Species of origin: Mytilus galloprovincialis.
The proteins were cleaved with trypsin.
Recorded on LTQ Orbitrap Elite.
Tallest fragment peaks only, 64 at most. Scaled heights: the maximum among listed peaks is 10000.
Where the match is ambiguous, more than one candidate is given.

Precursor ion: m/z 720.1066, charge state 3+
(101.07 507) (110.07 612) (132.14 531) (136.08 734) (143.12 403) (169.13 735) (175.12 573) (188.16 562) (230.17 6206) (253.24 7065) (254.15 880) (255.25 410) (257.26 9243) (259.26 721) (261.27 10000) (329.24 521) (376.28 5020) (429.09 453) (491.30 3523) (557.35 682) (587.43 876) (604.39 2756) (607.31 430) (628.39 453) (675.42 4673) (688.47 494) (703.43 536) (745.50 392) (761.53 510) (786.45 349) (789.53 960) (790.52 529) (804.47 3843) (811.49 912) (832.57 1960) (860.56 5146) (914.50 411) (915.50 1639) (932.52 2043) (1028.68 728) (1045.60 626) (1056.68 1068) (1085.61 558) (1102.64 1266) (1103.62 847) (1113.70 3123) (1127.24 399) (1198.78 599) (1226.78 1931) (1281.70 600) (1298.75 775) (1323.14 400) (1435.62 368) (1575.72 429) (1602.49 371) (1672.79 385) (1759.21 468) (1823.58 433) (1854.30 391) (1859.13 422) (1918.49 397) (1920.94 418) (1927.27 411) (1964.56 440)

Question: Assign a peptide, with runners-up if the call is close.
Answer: (tmt)-K(tmt)TTAPVGLQEAIDK(tmt)
Reliability: 99%

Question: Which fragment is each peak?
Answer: 101.07 [imm Q], 230.17 [intact tag], 254.15 [internal PVG], 376.28 [y1], 491.30 [y2], 557.35 [b7 2+], 587.43 [b1], 604.39 [y3], 675.42 [y4], 688.47 [b2], 761.53 [a3], 786.45 [y13 2+], 789.53 [b3], 804.47 [y5], 832.57 [a4], 860.56 [b4], 915.50 [y6-NH3], 932.52 [y6], 1028.68 [a6], 1045.60 [y7], 1056.68 [b6], 1085.61 [y8-NH3], 1102.64 [y8], 1113.70 [b7], 1198.78 [a8], 1226.78 [b8], 1298.75 [y10]

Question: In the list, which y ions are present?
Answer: y1, y2, y3, y4, y5, y6, y7, y8, y10 and y13.

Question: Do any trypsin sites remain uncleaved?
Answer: 1 left uncut: after K1.

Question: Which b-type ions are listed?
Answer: b1, b2, b3, b4, b6, b7 and b8.

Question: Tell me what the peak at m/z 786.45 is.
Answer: At m/z 786.45 the ion is y13 2+, which denotes the last 13 residues (TTAPVGLQEAIDK), charge 2+.